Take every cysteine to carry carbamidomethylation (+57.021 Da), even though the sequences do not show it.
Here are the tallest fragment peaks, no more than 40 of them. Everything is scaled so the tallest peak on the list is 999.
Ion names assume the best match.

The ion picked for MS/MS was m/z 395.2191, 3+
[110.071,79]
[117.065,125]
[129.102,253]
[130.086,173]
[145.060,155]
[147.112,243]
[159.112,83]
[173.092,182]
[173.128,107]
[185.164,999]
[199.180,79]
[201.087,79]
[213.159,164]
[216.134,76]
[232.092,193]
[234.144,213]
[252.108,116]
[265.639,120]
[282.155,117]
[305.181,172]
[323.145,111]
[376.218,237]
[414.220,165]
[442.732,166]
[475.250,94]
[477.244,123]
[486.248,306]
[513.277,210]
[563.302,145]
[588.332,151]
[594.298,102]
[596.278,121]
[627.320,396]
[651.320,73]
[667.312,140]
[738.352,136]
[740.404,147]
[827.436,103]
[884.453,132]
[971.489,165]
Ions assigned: 147.11 is y1 | 234.14 is y2 | 305.18 is y3 | 376.22 is y4 | 513.28 is y5 | 627.32 is y6 | 740.40 is y7 | 827.44 is y8 | 414.22 is y8(2+) | 884.45 is y9 | 442.73 is y9(2+) | 971.49 is y10 | 486.25 is y10(2+) | 213.16 is b2 | 129.10 is y1-H2O | 130.09 is y1-NH3 | 216.13 is y2-H2O | 477.24 is y10-H2O(2+) | 185.16 is a2 | 117.07 is internal-SG-CO | 145.06 is internal-SG | 232.09 is internal-SGS | 252.11 is internal-NH | 323.15 is internal-NHA | 110.07 is immonium H
Best hit: IVSGSLNHAASK
Conf.: high
Modified residues: none; Theoretical neutral mass: 1182.6357 Da; Mass error: -0.2 ppm; From protein: Serine--tRNA ligase, cytoplasmic (SARS1, P49591); Species: Homo sapiens; Order not fixed by the main ion series: I1-V2

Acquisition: This one is from Homo sapiens. Conditions of this sample: clinical group: histologically normal; time: adult; material: B cells; extract: basic reversed-phase peptide fractionation; method: basic reversed-phase fractionation, LTQ Orbitrap Elite; fraction: 10. Peptide fragmentation: HCD.